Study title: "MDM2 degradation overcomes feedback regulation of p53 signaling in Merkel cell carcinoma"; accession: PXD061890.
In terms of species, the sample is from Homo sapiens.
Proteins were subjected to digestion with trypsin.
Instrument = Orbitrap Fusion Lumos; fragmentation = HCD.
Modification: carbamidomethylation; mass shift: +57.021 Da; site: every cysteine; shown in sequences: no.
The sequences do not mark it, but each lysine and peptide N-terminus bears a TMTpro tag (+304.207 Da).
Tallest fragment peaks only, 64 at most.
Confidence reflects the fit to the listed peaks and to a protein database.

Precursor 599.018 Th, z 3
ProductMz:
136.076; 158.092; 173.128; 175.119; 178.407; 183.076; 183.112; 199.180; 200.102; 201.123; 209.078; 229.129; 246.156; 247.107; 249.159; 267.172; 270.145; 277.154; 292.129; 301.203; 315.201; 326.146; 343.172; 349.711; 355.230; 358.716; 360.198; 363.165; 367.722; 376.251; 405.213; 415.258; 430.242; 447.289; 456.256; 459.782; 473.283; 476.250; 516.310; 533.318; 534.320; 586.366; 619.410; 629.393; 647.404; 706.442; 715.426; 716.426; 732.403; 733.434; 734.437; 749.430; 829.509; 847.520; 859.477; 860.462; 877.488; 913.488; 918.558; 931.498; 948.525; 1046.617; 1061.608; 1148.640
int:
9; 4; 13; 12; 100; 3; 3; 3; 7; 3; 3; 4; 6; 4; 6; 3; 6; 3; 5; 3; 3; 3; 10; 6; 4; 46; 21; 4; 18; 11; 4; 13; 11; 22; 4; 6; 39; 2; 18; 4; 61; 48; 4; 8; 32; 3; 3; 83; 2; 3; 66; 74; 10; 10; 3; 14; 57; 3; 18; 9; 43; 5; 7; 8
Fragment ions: 136.08 = imm(Y); 158.09 = y1-NH3+; 173.13 = internal SI-CO; 175.12 = y1+; 183.11 = internal SI-H2O; 200.10 = internal AQ; 201.12 = internal SI; 229.13 = y2-NH3+; 246.16 = y2+; 249.16 = internal YL-CO; 277.15 = internal YL; 292.13 = internal QY; 343.17 = y3-NH3+; 360.20 = y3+; 363.17 = internal AQY; 376.25 = b1+; 405.21 = internal QYL; 447.29 = b2+; 456.26 = y4-NH3+; 473.28 = y4+; 476.25 = internal LAQY; 516.31 = b3-H2O+; 534.32 = b3+; 586.37 = y5+; 619.41 = a4+; 629.39 = b4-H2O+; 647.40 = b4+; 706.44 = a5+; 716.43 = b5-H2O+; 732.40 = y6-NH3+; 734.44 = b5+; 749.43 = y6+; 829.51 = b6-H2O+; 847.52 = b6+; 860.46 = y7-NH3+; 877.49 = y7+; 918.56 = b7+; 931.50 = y8-NH3+; 948.53 = y8+; 1046.62 = b8+; 1061.61 = y9+; 1148.64 = y10+
ID: AASISLAQYLINAR
Probability: 99%
Alternatives: none found
PTMs: only the fixed ones
Chemical formula: C74[13C]7H136N20[15N]2O23
Calculated mass: 1794.0324 Da
Intensity explained: 76%
Backbone bonds with an ion: 13 of 13
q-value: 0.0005
Source protein: Poly(rC)-binding protein 1 (PCBP1, Q15365)
Taxon: Homo sapiens
Observed mass: 1794.032 Da
Termini: one end was not made by the enzyme